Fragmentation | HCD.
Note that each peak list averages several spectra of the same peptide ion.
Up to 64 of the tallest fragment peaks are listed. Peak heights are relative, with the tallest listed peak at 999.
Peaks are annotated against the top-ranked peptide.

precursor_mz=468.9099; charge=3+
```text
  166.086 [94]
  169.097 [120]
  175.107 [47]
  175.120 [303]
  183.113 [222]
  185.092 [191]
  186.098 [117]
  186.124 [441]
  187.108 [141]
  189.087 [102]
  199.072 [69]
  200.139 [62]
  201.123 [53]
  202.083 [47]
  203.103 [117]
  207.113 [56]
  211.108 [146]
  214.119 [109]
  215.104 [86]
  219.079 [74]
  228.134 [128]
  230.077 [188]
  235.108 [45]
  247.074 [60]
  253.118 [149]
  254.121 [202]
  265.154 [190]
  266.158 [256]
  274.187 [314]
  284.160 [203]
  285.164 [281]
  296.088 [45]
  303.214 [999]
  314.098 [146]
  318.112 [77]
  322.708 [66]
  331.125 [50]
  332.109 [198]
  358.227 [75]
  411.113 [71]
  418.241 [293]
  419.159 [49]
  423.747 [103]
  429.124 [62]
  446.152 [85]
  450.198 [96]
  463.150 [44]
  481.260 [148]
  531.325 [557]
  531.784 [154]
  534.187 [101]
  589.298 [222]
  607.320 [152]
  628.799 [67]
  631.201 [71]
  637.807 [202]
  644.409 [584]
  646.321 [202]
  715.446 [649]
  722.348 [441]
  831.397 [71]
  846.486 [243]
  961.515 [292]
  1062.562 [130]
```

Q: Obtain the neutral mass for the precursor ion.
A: 1403.708 Da, obtained as 3 × (m/z − 1.00728).

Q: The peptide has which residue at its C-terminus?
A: It is arginine (R).

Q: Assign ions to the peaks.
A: y1 = 175.12, y2 = 303.21, y3 = 418.24, y4 = 531.33, y5 = 644.41, y5++ = 322.71, y6 = 715.45, y6++ = 358.23, y7 = 846.49, y7++ = 423.75, y8 = 961.52, y8++ = 481.26, y9 = 1062.56, y9++ = 531.78, y10++ = 589.30, y11++ = 646.32, b2 = 228.13, y11-NH3++ = 637.81, b2-NH3 = 211.11, a2 = 200.14, int ND-CO = 202.08, int DM-CO = 219.08, int ND = 230.08, int DM = 247.07, int DTD-H2O = 314.10, int DMA = 318.11, int NDT = 331.13, int DTD = 332.11, int TDMA = 419.16, int NDTD = 446.15, int DTDM = 463.15

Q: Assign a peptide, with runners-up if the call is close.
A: LNDTDMAIIDKR (near certain, 99%)

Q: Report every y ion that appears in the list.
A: y1, y2, y3, y4, y5, y6, y7, y8, y9, y10 and y11.